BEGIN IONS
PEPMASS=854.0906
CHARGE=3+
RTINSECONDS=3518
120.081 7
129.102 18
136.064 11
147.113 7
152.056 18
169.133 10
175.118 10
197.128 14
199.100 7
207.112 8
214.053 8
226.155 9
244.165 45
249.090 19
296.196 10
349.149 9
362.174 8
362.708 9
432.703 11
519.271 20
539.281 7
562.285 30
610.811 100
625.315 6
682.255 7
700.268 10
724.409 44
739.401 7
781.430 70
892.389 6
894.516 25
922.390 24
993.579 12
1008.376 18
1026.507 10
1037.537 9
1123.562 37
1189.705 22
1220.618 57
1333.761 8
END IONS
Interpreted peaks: -
Call: unassigned
Observed mass: 2559.250 Da

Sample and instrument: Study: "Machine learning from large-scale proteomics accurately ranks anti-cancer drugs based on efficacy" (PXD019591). This one is from Homo sapiens. The sample: material: cancer cell line. Proteins were subjected to digestion with trypsin. The spectra were recorded on Q Exactive Plus.